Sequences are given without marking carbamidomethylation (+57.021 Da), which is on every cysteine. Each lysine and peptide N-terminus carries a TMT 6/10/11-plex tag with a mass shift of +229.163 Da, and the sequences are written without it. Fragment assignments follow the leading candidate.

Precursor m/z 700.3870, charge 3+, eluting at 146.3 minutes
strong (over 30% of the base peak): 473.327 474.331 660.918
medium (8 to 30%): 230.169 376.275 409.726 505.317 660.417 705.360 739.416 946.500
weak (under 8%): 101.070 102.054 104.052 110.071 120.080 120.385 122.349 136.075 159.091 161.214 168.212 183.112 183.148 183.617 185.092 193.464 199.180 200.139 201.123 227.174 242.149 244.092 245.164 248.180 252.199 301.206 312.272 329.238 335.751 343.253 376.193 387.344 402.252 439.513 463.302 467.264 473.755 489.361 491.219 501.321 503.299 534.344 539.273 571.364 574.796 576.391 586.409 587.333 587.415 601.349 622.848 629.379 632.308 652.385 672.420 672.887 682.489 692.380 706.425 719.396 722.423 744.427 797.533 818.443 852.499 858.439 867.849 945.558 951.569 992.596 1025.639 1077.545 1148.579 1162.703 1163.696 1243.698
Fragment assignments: {"y1": 376.275, "y2": 505.317, "y3": 652.385, "y4": 739.416, "y5": 852.499, "y6": 951.569, "b1": 301.206, "b2": 402.252, "b3": 503.299, "b5": 705.360, "b6": 818.443, "b7": 946.500, "b8": 1077.545, "b9": 1148.579, "imm. Q": 101.070, "imm. E": 102.054, "imm. M": 104.052, "imm. F": 120.080, "intact tag": 230.169}
First choice: ATTSDLQMAVLSFEK (prob. 0.99)
Precursor error: +0.3 ppm | Intensity explained: 25% | Bond coverage: 13 of 14 | Protein: Ubiquitin-activating enzyme E1 C-terminal domain-containing protein (UBA6, A0ABI7XLC8) | Location: 837-851 | Species: Felis catus | Observed mass: 2098.139 Da | Order taken from the database: S4-D5

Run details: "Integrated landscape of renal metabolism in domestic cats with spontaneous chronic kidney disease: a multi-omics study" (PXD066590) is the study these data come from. In terms of species, the sample is from Felis catus. Recorded for this sample: material: kidney cortex. Digest: trypsin. Instrument of acquisition: Orbitrap Fusion Lumos.